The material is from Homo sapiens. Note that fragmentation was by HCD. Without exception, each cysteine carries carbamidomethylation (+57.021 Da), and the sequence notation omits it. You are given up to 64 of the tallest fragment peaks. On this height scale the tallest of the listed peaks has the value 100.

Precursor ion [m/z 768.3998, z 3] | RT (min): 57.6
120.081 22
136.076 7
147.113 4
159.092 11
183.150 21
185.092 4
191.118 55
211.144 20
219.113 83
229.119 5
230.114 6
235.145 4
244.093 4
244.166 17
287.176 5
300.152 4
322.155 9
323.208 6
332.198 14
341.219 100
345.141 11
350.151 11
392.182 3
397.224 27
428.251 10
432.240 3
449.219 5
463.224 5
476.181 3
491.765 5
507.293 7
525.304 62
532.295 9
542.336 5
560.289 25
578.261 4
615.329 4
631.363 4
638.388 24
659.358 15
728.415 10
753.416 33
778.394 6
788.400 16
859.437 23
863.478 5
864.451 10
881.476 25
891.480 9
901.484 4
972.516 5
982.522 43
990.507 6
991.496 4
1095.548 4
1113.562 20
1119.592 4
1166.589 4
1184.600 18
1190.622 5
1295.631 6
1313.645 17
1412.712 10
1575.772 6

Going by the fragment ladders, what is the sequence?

Precursor record: m/z 768.3998 | charge 3+ | neutral mass 2302.178 Da.

y series, read from the C-terminus, beginning at water plus a proton (19.018):
y1 147.113: +128.095 = K
y2 244.166: +97.053 = P
y3 341.219: +97.053 = P
y4 428.251: +87.032 = S
y5 525.304: +97.053 = P
y6 638.388: +113.084 = L/I
y7 753.416: +115.028 = D
y8 881.476: +128.060 = Q
y9 982.522: +101.046 = T
y10 1113.562: +131.040 = M
y11 1184.600: +71.038 = A
y12 1313.645: +129.045 = E
y13 1412.712: +99.067 = V
y14 1575.772: +163.060 = Y
From the final y ion to the full peptide (MH+): 727.41 = unidentified residues

The b ladder begins at 1.007 (a proton) and is read from the N-terminus:
b2 219.113: +218.106 = a gap (could be A + F, in either order)
b3 332.198: +113.085 = L/I
b5 542.336: +210.138 = a gap (could be L/I + P, in either order)
b6 728.415: +186.079 = W
b7 891.480: +163.065 = Y
b9 1119.592: +228.112 = a gap (could be D + L/I, or E + V, or M + P, in either order)
b10 1190.622: +71.030 = A

So far the sequence reads [218.106 Da]L[210.138 Da]WYVEAMTQDLPSPPK, with masses in place of the unread parts. Leu and Ile weigh the same, so both are written L.

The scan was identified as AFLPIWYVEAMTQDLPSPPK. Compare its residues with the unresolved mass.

Gap 218.106 -> AF (218.106)
Gap 210.138 -> PI (210.137)
The peptide's calculated mass is 2302.171 Da.

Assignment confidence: 0.99
Assigned peaks: 147.113 (y_1), 244.166 (y_2), 341.219 (y_3), 428.251 (y_4), 525.304 (y_5), 638.388 (y_6), 753.416 (y_7), 881.476 (y_8), 982.522 (y_9), 491.765 (y_9(2+)), 1113.562 (y_10), 1184.600 (y_11), 1313.645 (y_12), 1412.712 (y_13), 1575.772 (y_14), 219.113 (b_2), 332.198 (b_3), 542.336 (b_5), 728.415 (b_6), 891.480 (b_7), 1119.592 (b_9), 1190.622 (b_10), 323.208 (y_3-H2O), 507.293 (y_5-H2O), 864.451 (y_8-NH3), 432.240 (y_8-H2O(2+)), 1095.548 (y_10-H2O), 1166.589 (y_11-H2O), 1295.631 (y_12-H2O), 191.118 (a_2), 863.478 (a_7), 183.150 (int(LP-CO)), 185.092 (int(PS)), 211.144 (int(LP)), 229.119 (int(VE)), 230.114 (int(TQ)), 244.093 (int(QD)), 322.155 (int(WY-CO)), 345.141 (int(TQD)), 350.151 (int(WY)), 392.182 (int(YVE)), 397.224 (int(PIW)), 449.219 (int(WYV)), 476.181 (int(MTQD)), 560.289 (int(PIWY)), 578.261 (int(WYVE)), 659.358 (int(PIWYV)), 788.400 (int(PIWYVE)), 120.081 (Imm-F), 136.076 (Imm-Y), 159.092 (Imm-W)